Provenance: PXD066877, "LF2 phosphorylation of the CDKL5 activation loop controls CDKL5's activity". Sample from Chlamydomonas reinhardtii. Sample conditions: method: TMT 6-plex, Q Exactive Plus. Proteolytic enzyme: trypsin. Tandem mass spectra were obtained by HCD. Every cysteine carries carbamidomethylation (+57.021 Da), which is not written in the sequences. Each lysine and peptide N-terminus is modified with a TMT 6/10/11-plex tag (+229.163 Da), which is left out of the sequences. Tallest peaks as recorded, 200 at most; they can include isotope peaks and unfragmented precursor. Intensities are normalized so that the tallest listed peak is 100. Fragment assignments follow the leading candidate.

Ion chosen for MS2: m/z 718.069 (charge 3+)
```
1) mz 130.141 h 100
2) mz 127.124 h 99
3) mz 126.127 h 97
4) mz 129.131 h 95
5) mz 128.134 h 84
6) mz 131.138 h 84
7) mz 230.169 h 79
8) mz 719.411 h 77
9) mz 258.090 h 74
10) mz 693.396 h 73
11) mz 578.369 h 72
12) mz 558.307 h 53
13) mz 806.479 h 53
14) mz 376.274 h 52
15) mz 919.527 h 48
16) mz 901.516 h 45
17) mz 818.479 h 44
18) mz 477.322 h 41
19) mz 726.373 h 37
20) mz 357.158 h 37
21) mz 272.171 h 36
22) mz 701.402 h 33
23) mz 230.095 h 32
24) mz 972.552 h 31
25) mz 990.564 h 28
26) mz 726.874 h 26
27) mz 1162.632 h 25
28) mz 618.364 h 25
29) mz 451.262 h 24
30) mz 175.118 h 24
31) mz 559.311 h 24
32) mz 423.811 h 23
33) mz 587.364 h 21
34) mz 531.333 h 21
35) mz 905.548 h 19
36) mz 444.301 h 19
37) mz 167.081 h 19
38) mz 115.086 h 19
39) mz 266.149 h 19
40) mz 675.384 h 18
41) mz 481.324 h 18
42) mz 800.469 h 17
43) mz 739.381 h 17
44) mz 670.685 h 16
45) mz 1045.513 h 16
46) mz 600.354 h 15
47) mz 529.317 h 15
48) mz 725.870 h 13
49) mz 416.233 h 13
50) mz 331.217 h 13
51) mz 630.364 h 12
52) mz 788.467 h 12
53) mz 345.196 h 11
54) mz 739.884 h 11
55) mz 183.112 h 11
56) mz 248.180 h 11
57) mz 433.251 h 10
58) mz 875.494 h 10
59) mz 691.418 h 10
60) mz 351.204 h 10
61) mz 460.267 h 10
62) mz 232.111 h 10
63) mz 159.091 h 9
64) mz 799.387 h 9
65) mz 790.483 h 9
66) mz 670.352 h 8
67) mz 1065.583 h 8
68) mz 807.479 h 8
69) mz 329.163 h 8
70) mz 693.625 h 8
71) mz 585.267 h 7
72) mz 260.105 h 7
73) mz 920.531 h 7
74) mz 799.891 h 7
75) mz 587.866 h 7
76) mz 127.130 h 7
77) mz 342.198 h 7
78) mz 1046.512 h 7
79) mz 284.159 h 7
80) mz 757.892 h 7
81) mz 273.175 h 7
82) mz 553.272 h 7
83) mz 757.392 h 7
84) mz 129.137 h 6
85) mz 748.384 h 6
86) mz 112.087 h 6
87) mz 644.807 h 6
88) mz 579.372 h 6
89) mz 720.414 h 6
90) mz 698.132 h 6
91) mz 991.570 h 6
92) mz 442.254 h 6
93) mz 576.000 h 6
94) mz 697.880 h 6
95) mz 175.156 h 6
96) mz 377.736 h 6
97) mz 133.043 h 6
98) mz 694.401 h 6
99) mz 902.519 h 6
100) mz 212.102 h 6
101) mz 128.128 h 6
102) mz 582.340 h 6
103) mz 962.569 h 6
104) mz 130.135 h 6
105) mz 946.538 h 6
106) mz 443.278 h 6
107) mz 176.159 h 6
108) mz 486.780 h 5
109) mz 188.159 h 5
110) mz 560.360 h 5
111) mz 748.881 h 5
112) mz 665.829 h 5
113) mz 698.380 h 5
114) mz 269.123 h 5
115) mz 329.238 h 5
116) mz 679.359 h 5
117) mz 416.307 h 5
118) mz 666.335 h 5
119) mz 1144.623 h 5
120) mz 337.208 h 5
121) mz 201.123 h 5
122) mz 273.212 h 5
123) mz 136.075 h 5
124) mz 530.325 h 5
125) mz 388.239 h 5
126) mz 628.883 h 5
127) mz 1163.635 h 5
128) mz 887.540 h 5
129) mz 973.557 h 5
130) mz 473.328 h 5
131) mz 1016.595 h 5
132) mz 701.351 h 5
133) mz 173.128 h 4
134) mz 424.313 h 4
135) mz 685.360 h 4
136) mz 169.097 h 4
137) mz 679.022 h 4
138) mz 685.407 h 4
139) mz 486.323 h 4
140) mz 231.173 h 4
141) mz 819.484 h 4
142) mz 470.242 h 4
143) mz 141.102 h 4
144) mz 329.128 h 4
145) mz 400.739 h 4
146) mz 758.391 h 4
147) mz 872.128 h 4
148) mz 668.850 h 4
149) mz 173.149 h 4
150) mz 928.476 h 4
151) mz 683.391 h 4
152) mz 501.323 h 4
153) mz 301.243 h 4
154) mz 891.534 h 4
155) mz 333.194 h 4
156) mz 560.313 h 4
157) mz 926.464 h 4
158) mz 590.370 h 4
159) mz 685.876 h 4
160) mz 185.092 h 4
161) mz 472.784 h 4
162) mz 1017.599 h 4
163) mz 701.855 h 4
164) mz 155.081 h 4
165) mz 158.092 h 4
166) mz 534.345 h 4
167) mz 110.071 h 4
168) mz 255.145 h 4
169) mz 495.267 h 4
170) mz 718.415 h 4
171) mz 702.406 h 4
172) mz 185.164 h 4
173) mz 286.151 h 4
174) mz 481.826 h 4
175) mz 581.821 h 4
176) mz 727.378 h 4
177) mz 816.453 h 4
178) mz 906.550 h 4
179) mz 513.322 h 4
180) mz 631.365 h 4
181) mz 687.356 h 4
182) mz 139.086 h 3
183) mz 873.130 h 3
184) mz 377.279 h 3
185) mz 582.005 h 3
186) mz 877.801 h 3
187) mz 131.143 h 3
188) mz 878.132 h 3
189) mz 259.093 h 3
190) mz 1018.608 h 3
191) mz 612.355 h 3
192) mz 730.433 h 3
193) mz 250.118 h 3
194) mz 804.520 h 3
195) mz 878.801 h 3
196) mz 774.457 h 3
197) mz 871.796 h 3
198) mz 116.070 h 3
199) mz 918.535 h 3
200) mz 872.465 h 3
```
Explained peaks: 376.274 y1, 477.322 y2, 578.369 y3, 693.396 y4, 806.479 y5, 905.548 y6, 1065.583 y7, 1162.632 y8, 581.821 y8²⁺, 331.217 b1, 444.301 b2, 531.333 b3, 618.364 b4, 818.479 b6, 919.527 b7, 990.564 b8, 560.360 y3-H2O, 675.384 y4-H2O, 788.467 y5-H2O, 887.540 y6-H2O, 1144.623 y8-H2O, 513.322 b3-H2O, 600.354 b4-H2O, 701.402 b5-H2O, 800.469 b6-H2O, 901.516 b7-H2O, 972.552 b8-H2O, 416.307 a2, 590.370 a4, 790.483 a6, 891.534 a7, 962.569 a8, 141.102 int AP-CO, 169.097 int AP, 173.128 int IS-CO, 183.112 int IS-H2O, 201.123 int IS, 230.095 int PC-CO, 232.111 int CV-CO, 258.090 int PC, 260.105 int CV, 329.128 int APC, 357.158 int PCV, 470.242 int PCVL, 585.267 int PCVLD, 133.043 imm(C(cam)), 230.169 whole tag, 126.127 reporter, 127.124 reporter, 127.130 reporter, 128.128 reporter, 128.134 reporter, 129.131 reporter, 129.137 reporter, 130.135 reporter, 130.141 reporter, 131.138 reporter, 131.143 reporter, 231.173 whole tag iso1, 259.093 int PC iso1, 377.279 y1 iso1, 579.372 y3 iso1, 694.401 y4 iso1, 702.406 b5-H2O iso1, 807.479 y5 iso1, 819.484 b6 iso1, 902.519 b7-H2O iso1, 906.550 y6 iso1, 920.531 b7 iso1, 973.557 b8-H2O iso1, 991.570 b8 iso1, 1163.635 y8 iso1
Candidate: TISSTVTAPCVLDTTK
Assignment confidence: high
PTMs: only the fixed ones; Calculated monoisotopic mass: 2151.1863 Da; Cleavages seen: 14 of 15; Measured neutral mass: 2151.185 Da; Residues the ladder does not order: T5-V6